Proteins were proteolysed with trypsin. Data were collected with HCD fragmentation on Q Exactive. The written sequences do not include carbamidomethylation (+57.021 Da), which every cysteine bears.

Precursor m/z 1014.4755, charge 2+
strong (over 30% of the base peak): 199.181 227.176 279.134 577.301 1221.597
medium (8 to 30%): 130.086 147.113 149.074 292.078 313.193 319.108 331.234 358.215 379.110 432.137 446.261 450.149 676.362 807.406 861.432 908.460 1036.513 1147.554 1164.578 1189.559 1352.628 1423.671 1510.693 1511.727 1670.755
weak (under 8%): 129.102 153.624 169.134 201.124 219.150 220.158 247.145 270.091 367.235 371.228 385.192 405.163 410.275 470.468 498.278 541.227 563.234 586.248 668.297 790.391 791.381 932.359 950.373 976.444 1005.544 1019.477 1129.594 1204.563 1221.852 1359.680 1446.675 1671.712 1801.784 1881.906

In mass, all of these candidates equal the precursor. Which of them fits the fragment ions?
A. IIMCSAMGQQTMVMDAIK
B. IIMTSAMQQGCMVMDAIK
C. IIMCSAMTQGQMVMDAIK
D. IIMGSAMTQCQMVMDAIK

Option A. Per candidate, the matched b and y ions number 17 for A, 10 for B, 14 for C and 10 for D.

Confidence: 0.99
Annotation: 227.176 -> b2; 199.181 -> a2; 1221.597 -> y11; 577.301 -> y5; 292.078 -> internal MC; 1352.628 -> y12; 446.261 -> y4; 319.108 -> internal CSA; 908.460 -> y8; 676.362 -> y6; 147.113 -> y1; 331.234 -> y3; 1036.513 -> y9; 450.149 -> internal MCSA; 1510.693 -> y14; 1670.755 -> y15; 379.110 -> internal MCS; 130.086 -> y1-NH3; 807.406 -> y7; 1164.578 -> y10; 1423.671 -> y13; 1147.554 -> y10-NH3; 358.215 -> b3; 790.391 -> y7-NH3; 405.163 -> internal IMC; 1019.477 -> y9-NH3; 1204.563 -> y11-NH3; 668.297 -> y12-NH3++; 1801.784 -> y16; 129.102 -> y1-H2O